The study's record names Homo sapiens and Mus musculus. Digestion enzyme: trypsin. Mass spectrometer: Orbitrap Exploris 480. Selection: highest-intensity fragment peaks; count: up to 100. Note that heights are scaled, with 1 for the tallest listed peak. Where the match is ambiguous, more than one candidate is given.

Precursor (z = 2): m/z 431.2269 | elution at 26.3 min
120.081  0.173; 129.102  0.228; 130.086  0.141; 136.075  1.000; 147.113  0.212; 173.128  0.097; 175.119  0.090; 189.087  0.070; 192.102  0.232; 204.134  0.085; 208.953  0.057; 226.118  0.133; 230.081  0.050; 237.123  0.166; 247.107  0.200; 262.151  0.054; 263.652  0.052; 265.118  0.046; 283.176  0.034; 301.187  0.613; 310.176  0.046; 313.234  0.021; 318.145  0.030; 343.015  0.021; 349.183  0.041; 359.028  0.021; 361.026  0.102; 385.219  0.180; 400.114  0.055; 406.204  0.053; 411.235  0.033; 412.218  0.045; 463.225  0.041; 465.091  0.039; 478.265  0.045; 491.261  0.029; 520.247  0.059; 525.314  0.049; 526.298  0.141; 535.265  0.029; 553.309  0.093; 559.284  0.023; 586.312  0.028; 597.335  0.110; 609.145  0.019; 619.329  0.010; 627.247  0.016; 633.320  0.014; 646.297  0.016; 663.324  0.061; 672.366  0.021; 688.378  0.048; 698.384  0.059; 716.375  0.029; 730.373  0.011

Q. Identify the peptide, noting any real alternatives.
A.
1) YTAPQPGK, very high, 99%

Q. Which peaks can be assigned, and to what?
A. 136.075 Y immonium, 301.187 y3, 129.102 y1-H2O, 147.113 y1, 247.107 b2-H2O, 237.123 a2, 526.298 y5, 130.086 y1-NH3, 226.118 internal PQ, 597.335 y6, 204.134 y2, 698.384 y7, 263.652 y5²⁺, 265.118 b2, 412.218 y4-NH3, 283.176 y3-H2O, 411.235 y4-H2O, 318.145 b3-H2O

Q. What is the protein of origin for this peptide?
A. Filamin-A (FLNA, P21333, Homo sapiens), residues 1712 to 1719; number of other genes with the same peptide: 1.

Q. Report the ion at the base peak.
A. The annotation at m/z 136.075 is Y immonium, which stands for the immonium ion of tyrosine.